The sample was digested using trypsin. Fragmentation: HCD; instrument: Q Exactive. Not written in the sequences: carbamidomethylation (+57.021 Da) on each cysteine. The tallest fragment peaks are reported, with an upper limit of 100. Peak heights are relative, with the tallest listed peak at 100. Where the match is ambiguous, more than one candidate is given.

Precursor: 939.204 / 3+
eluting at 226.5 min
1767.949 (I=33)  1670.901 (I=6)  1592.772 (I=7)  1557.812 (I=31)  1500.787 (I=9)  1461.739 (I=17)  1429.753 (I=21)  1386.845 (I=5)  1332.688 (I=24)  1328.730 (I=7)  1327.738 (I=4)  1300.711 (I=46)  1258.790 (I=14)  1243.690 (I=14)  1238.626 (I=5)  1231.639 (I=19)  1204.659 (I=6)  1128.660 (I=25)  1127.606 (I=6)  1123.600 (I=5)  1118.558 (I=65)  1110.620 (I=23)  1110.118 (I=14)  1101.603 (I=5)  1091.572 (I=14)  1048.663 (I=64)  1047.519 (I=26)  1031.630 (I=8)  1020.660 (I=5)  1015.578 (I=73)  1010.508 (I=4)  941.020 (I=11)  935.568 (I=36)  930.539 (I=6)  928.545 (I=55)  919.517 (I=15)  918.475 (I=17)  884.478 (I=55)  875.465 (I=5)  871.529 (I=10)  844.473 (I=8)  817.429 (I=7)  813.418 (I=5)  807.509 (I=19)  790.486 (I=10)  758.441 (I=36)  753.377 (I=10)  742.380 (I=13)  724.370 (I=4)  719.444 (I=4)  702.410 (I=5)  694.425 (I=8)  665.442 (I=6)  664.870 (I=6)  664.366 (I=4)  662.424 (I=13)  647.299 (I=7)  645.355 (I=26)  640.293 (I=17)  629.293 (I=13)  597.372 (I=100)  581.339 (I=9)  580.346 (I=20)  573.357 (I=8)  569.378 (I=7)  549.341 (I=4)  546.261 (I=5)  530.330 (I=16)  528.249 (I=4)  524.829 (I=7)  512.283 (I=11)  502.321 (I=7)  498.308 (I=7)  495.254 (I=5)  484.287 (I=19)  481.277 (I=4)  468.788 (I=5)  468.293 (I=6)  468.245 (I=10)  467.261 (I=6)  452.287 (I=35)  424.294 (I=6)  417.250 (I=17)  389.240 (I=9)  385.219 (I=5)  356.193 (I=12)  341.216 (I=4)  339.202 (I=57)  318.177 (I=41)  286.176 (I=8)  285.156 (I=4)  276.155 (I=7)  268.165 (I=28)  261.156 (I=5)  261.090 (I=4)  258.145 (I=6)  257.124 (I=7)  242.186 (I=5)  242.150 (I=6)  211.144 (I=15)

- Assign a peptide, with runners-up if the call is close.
  - LKANAVPIQLPIGAEGDLSGIIDLVGNK (confident, 99%)

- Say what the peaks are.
  211.144: int. PI, 242.150: int. IQ, 242.186: b2, 257.124: int. ANA, 258.145: int. LSG, 261.156: y2, 268.165: int. AVP, 285.156: int. NAV, 318.177: y3, 339.202: b7-NH3++, 356.193: int. ANAV, 385.219: int. KANA, 417.250: y4, 452.287: int. PIQL, 468.245: int. PIGAE, 481.277: b5-NH3, 498.308: b5, 524.829: b10++, 530.330: y5, 549.341: int. PIQLP, 569.378: a6, 573.357: b11++, 580.346: b6-NH3, 597.372: b6, 645.355: y6, 662.424: int. PIQLPI, 694.425: b7, 742.380: y15-NH3++, 758.441: y7, 790.486: b8-NH3, 807.509: b8, 844.473: b17++, 871.529: y8, 875.465: y18-H2O++, 884.478: y18++, 928.545: y9, 935.568: b9, 941.020: y19++, 1015.578: y10, 1031.630: b10-NH3, 1101.603: y22-NH3++, 1110.118: y22++, 1110.620: y22++ isotope, 1128.660: y11, 1243.690: y12, 1258.790: b12, 1300.711: y13, 1386.845: b14, 1429.753: y14, 1500.787: y15, 1557.812: y16, 1670.901: y17, 1767.949: y18
Looks chimeric with: ATLMETIAETDEALIEK (2+), giving 276.155: y2, 286.176: b3, 389.240: y3, 502.321: y4, 546.261: b5, 817.429: y7, 918.475: y8, 1047.519: y9, 1118.558: y10, 1231.639: y11, 1332.688: y12, 1461.739: y13, 1592.772: y14